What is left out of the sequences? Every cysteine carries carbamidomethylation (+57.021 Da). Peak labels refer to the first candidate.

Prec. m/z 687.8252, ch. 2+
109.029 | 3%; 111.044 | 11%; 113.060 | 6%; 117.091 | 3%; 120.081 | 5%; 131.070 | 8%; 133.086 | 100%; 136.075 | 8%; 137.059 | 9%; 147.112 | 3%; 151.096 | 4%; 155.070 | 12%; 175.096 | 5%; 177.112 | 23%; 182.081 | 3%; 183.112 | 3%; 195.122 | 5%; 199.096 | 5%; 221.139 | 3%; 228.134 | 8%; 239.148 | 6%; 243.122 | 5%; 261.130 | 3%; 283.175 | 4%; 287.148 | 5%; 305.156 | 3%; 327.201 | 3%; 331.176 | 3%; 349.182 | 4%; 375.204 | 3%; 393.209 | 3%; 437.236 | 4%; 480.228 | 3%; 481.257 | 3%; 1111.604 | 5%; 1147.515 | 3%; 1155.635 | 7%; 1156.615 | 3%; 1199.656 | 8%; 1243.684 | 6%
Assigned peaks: 120.081 (imm. F) | 136.075 (imm. Y) | 147.112 (y1+) | 228.134 (b2+) | 261.130 (y2-NH3+) | 480.228 (y4+) | 1147.515 (y9+)
Sequences that fit: {"INYEEFVAMMK": "fairly high"}
Mods: none; Precursor mass error: -0.1 ppm; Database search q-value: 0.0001; Order taken from the database: I1-N2, Y3-V7, A8-M10

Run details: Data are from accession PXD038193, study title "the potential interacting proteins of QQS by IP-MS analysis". Taxon: Arabidopsis thaliana. Experimental condition: material: anthers; time: flower stage 12-15; genotype: QQS overexpression (35S:QQS-Flag); extract: anti-FLAG immunoprecipitation. The digest was prepared with trypsin. Peptides were fragmented with HCD and the spectra were recorded on LTQ.